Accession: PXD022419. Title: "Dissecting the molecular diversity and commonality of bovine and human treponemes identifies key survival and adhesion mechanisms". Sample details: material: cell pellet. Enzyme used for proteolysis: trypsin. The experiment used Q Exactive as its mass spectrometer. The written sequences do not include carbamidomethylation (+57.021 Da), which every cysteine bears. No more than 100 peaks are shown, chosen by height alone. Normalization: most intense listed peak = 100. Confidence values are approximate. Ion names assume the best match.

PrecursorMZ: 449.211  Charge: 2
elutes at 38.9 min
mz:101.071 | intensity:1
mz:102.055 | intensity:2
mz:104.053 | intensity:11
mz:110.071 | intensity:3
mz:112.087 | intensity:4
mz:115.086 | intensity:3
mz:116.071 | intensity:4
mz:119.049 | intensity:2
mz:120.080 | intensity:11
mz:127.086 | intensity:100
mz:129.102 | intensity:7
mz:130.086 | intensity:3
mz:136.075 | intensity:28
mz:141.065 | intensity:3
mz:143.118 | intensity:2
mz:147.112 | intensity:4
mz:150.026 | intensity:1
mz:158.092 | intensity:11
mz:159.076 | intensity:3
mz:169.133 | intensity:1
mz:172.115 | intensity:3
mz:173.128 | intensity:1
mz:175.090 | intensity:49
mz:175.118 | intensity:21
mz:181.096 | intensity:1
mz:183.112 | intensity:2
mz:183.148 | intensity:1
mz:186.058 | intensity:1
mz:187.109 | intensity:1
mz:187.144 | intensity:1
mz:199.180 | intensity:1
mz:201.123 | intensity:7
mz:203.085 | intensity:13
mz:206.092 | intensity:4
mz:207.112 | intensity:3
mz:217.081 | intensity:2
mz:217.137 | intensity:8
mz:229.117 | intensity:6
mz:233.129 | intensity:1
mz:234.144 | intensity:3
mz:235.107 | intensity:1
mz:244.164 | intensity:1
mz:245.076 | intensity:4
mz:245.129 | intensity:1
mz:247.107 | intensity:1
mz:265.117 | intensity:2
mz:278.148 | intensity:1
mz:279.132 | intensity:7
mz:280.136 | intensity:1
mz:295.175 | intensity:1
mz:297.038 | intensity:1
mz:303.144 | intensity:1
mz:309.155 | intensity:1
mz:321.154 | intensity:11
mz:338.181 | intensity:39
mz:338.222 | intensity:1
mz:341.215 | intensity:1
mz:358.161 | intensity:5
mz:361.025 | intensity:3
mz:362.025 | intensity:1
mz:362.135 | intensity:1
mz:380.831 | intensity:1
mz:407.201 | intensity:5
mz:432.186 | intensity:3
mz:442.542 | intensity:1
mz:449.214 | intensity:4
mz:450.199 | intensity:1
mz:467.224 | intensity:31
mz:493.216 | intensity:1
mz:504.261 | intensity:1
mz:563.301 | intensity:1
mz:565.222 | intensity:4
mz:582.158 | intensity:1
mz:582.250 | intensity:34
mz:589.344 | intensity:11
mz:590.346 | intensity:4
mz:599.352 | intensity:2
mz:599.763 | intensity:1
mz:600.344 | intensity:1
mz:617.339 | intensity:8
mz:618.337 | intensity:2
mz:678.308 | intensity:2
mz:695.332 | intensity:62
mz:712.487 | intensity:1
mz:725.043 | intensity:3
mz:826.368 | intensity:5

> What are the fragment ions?
175.118  y1
338.181  y2
467.224  y3
582.250  y4
695.332  y5
826.368  y6
203.085  b2
158.092  y1-17
321.154  y2-17
449.214  y3-18
565.222  y4-17
678.308  y5-17
175.090  a2
201.123  int LD-28
217.081  int DE-28
217.137  int ML-28
229.117  int LD
245.076  int DE
245.129  int ML
358.161  int LDE
102.055  imm E
104.053  imm M
112.087  imm R-17
136.075  imm Y

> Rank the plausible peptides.
AMLDEYR
Confidence: 99%

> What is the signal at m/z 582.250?
m/z 582.250 represents y4, namely the last 4 residues (DEYR), charge 1+.